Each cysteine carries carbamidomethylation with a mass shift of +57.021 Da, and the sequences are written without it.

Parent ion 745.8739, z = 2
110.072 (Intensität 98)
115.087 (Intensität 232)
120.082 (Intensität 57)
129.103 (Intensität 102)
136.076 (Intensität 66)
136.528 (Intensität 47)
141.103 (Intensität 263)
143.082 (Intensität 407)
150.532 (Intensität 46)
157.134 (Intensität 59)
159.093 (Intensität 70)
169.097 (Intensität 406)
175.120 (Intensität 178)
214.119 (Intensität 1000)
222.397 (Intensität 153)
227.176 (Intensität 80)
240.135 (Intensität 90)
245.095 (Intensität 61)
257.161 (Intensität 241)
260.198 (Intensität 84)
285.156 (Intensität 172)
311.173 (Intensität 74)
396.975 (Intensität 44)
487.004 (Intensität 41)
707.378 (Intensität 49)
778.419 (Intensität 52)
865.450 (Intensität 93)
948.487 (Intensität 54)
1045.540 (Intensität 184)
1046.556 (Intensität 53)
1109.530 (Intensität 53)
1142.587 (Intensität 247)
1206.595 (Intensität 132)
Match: AAAAPPM[+15.9949]SAANLYAR
Confidence: 99%
Next best: none in contention
Chemical formula: C64H103N19O20S; Calculated mass: 1489.7347 Da; Precursor mass error: -1.0 ppm; Intensity explained: 76%; Backbone bonds with an ion: 8 of 14; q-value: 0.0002; Protein match: Mitochondrial phosphate carrier protein (SMACR_04143, A0A8S8ZS97); Position in protein: 17-31; Precursor neutral mass: 1489.733 Da
Peak annotations: {"115.09": "a2", "136.08": "imm(Y)", "141.10": "AP-CO internal", "143.08": "b2", "169.10": "AP internal", "175.12": "y1", "214.12": "b3", "240.14": "AAP internal", "245.10": "PM[+15.9949] internal", "257.16": "a4", "285.16": "b4", "311.17": "AAAP internal", "707.38": "y6", "778.42": "y7", "865.45": "y8", "948.49": "y9-CH4SO", "1045.54": "y10-CH4SO", "1109.53": "y10", "1206.60": "y11"}

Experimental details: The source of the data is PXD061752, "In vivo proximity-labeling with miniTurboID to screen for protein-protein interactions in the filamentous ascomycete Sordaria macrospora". Sampled organism(s): Sordaria macrospora. Conditions of this sample: material: mycelium, biotin affinity-enriched proteins; medium: Biomalt maize medium. Digestion of the proteins employed trypsin. Note that the instrument was Q Exactive HF. Peaks come from MaxQuant's processed lists, in which most multiply charged fragments are given as 1+.